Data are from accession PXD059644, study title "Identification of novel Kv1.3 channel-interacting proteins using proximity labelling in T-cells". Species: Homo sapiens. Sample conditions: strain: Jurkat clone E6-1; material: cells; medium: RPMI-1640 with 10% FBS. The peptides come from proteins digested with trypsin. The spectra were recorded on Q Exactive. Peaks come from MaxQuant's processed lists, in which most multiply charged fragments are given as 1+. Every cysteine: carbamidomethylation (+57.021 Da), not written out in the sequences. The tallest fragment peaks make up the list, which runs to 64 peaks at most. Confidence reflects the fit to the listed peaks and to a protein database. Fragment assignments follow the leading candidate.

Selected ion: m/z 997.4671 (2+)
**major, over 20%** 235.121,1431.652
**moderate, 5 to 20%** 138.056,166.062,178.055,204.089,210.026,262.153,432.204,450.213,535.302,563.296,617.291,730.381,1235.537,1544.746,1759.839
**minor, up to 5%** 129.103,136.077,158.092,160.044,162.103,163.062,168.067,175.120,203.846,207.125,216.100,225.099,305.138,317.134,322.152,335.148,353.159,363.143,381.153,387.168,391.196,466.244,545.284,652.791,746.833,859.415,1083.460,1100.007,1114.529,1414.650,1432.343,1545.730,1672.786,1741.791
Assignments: 175.120 = y(1) | 262.153 = y(2) | 391.196 = y(3) | 617.291 = y(5) | 730.381 = y(6) | 859.415 = y(7) | 1235.537 = y(10) | 1431.652 = y(12) | 1544.746 = y(13) | 1672.786 = y(14) | 1759.839 = y(15) | 235.121 = b(2) | 322.152 = b(3) | 450.213 = b(4) | 563.296 = b(5) | 158.092 = y(1)-NH3 | 1414.650 = y(12)-NH3 | 1741.791 = y(15)-H2O | 432.204 = b(4)-H2O | 545.284 = b(5)-H2O | 207.125 = a(2) | 535.302 = a(5) | 216.100 = internal SQ | 225.099 = internal HS | 335.148 = internal HSQ-H2O | 353.159 = internal HSQ | 466.244 = internal HSQI
Peptide matches:
* PHSQIPVSCEELPEESR (very strong, 99%)
Elemental formula: C83H132N24O31S
Precursor mass error: -0.7 ppm
Share of listed intensity explained: 76%
Backbone bonds with an ion: 11 of 16
Source protein: Integrin alpha-L (ITGAL, P20701)
Residues: 837-853
Precursor neutral mass: 1992.920 Da
Order taken from the database: P1-H2, P6-V7, S8-E10, P13-E14